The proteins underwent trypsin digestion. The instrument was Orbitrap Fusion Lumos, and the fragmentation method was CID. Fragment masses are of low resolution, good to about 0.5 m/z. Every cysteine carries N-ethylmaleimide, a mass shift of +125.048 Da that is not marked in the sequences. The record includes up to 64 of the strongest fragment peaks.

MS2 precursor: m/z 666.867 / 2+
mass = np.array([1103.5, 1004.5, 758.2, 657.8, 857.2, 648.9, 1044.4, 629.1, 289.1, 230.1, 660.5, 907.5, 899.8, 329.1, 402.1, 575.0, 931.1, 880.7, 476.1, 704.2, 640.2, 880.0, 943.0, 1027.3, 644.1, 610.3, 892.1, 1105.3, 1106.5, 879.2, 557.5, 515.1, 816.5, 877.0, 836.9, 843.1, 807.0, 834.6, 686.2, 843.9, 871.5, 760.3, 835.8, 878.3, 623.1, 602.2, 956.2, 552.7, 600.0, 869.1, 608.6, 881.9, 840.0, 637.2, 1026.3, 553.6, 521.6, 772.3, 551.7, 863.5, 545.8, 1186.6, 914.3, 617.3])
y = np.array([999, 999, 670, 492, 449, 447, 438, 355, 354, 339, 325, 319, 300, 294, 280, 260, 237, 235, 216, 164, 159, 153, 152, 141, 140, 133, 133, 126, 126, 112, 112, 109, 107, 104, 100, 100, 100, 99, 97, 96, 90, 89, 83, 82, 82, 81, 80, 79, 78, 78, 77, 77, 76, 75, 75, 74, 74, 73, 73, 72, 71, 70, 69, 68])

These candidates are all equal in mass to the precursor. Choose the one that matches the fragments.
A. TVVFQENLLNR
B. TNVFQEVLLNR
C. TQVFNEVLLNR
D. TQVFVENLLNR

(D)

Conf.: confident, 99%
Annotated peaks:
230.1 → b_2+
289.1 → y_2+
329.1 → b_3+
402.1 → y_3+
476.1 → b_4+
515.1 → y_4+
629.1 → y_5+
657.8 → p-H2O++
686.2 → b_6-H2O+
704.2 → b_6+
758.2 → y_6+
857.2 → y_7+
914.3 → b_8-NH3+
1004.5 → y_8+
1026.3 → b_9-H2O+
1027.3 → b_9-NH3+
1044.4 → b_9+
1103.5 → y_9+